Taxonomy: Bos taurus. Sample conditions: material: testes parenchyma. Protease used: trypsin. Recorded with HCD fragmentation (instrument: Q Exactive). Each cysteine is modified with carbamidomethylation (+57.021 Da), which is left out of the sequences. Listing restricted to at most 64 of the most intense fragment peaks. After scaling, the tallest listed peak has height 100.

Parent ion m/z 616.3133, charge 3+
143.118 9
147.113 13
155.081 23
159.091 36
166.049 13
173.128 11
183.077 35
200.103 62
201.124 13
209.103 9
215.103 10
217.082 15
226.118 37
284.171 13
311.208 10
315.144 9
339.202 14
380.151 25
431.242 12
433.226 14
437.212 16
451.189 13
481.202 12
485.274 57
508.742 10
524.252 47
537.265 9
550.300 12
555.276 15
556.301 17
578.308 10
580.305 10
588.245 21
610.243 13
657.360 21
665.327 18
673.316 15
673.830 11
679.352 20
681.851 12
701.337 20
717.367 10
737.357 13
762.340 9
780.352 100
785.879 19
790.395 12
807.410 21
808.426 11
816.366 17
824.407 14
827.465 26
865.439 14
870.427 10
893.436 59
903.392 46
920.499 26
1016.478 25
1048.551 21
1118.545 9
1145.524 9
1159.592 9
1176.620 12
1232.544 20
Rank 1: AQVDAWQQLQTFFHK
Assignment confidence: 0.99
Alternative assignments: none close
Modified residues: none
Elemental formula: C86H123N23O23
Error: +1.0 ppm
Cleavages seen: 12 of 14
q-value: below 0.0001
Protein match: ACOT2 protein (ACOT2, A6QQA9)
Location: 437-451
Taxon: Bos taurus
What each peak is: y1 (147.11); W immonium (159.09); b2-NH3 (183.08); b2 (200.10); y2 (284.17); y3 (431.24); int. QTFF (524.25); y4 (578.31); y9-NH3++ (580.31); y5 (679.35); y10++ (681.85); y11++ (717.37); y6-NH3 (790.40); y6 (807.41); y13++ (824.41); y7 (920.50); y8 (1048.55); y9-NH3 (1159.59); y9 (1176.62)